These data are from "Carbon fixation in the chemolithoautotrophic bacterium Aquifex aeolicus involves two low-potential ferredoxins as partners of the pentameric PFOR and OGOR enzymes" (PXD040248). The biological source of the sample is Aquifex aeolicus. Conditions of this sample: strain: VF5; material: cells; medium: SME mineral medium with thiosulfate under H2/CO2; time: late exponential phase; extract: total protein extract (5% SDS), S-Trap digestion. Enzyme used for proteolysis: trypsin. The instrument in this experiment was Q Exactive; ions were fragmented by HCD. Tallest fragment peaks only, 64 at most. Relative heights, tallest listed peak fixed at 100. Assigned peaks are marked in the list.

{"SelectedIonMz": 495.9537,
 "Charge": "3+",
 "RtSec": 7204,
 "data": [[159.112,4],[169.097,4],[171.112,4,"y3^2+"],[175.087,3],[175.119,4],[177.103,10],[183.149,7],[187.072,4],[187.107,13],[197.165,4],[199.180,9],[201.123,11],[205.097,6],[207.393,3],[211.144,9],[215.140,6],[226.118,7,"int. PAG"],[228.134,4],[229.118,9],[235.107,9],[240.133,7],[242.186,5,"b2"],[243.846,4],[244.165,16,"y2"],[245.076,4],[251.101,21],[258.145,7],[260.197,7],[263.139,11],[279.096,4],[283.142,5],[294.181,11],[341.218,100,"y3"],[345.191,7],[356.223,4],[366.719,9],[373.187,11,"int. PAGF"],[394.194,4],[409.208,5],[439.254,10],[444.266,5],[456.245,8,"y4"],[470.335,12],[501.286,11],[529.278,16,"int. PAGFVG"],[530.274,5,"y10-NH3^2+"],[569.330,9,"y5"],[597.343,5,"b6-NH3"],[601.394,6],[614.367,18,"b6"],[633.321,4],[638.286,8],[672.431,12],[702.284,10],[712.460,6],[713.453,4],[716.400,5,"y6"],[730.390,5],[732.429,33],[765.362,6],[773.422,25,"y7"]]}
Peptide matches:
- LKPAGFVGFLDPPK [99%]
PTMs: none | Formula: C73H112N16O17 | Calculated mass: 1484.8391 Da | Error: +0.1 ppm | Share of listed intensity explained: 39% | Backbone bonds with an ion: 8 of 13 | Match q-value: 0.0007 | Taxon: Aquifex aeolicus | Observed mass: 1484.839 Da